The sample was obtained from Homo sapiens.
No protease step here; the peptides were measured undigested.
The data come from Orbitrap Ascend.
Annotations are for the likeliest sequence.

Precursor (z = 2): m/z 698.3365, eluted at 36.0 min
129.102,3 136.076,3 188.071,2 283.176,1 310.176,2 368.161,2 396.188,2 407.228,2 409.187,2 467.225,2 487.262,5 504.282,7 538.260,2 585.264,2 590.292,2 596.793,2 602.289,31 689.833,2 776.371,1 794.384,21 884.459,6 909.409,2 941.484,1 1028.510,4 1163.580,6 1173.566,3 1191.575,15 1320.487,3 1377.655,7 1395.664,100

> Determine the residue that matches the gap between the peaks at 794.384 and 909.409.
Subtraction gives 115.025, which matches the residue mass of aspartate (D) (115.027).

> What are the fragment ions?
136.076	imm. Y
283.176	internal PGK
368.161	y2
487.262	b4
585.264	b5-NH3
590.292	internal PGKGSY
602.289	b5
776.371	y7-H2O
794.384	y7
884.459	b8
909.409	y8
941.484	b9
1028.510	b10
1163.580	a11
1173.566	b11-H2O
1191.575	b11
1395.664	parent

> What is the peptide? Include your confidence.
RSKDDPGKGSYW (confidence 99%)